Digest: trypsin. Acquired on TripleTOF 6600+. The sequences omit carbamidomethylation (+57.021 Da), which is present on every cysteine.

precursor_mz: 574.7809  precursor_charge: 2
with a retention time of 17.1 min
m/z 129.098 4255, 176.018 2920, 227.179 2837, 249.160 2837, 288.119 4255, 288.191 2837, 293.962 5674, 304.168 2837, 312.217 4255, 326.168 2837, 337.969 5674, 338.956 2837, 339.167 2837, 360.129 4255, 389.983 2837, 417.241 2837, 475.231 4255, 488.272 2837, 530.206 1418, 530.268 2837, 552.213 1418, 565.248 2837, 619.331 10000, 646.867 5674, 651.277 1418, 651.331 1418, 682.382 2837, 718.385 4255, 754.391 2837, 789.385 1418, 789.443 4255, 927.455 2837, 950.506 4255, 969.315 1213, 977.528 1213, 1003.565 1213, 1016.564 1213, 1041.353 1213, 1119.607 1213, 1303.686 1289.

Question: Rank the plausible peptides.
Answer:
1) AGACAVMALER	secure, 99%

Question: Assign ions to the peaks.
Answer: 360.129 b(4)+, 417.241 y(3)+, 475.231 y(8)++, 488.272 y(4)+, 530.268 y(10)-H2O++, 619.331 y(5)+, 718.385 y(6)+, 789.443 y(7)+

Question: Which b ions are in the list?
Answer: b4.

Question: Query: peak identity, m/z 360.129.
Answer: m/z 360.129, ion b(4)+, the first 4 residues (AGAC), charge 1+.

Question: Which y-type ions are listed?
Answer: y3, y4, y5, y6, y7 and y8.